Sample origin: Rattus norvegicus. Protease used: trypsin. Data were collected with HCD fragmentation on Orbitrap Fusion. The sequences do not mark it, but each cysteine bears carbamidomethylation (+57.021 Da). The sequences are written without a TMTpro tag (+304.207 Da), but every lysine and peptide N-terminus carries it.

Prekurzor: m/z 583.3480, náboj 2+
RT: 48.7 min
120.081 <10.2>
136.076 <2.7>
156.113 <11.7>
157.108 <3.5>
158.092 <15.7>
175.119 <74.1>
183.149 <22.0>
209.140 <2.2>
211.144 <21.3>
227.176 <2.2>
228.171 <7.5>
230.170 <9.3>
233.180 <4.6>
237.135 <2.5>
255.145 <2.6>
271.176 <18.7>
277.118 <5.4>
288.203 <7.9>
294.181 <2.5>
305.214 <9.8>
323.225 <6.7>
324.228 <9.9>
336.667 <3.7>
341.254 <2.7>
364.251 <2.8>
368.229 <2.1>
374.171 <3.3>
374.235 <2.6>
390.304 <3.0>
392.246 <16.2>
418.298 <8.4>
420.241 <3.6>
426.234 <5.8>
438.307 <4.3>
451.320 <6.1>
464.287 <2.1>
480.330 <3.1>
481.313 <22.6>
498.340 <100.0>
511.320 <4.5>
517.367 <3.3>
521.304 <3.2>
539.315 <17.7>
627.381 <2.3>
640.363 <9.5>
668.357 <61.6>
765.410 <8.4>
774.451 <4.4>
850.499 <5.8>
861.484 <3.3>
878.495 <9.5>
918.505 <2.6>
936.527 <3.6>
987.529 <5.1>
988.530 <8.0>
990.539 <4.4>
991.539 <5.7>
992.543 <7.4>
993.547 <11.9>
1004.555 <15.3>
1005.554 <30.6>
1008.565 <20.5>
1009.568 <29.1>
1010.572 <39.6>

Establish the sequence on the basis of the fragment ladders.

At charge 2+, a precursor m/z of 583.3480 gives a neutral mass of 1164.681 Da.

y-ion ladder, read starting at the C-terminus, from H2O plus a proton (19.018):
y1 175.119: +156.101 = R
y2 288.203: +113.084 = L/I
y4 498.340: +210.137 = a gap that may be L/I + P (this step gives no order)
y5 627.381: +129.041 = E
y6 774.451: +147.070 = F
Intact peptide (MH+) less the final y ion: 391.24 = S with the terminal +304.21

From a start of one proton (1.007), the b ions read from the N-terminal end:
b1 392.246: +391.239 = S with the terminal +304.21
b2 539.315: +147.069 = F
b3 668.357: +129.042 = E
b4 765.410: +97.053 = P
b5 878.495: +113.085 = L/I
From the final b ion to the full peptide (MH+, water subtracted): 269.18 = a gap that may be L/I + R (this step gives no order)

The matched sequence, SFEPILR, has a theoretical mass of 1164.683 Da. The mass differences alone cannot distinguish L from I.

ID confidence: secure
Ions assigned: 175.119 [y1]; 288.203 [y2]; 498.340 [y4]; 627.381 [y5]; 774.451 [y6]; 392.246 [b1]; 539.315 [b2]; 668.357 [b3]; 765.410 [b4]; 878.495 [b5]; 157.108 [y1-18]; 158.092 [y1-17]; 271.176 [y2-17]; 480.330 [y4-18]; 481.313 [y4-17]; 521.304 [b2-18]; 364.251 [a1]; 511.320 [a2]; 640.363 [a3]; 850.499 [a5]; 183.149 [int PI-28]; 211.144 [int PI]; 227.176 [int IL]; 277.118 [int FE]; 324.228 [int PIL]; 374.171 [int FEP]; 120.081 [Imm-F]; 305.214 [intact tag]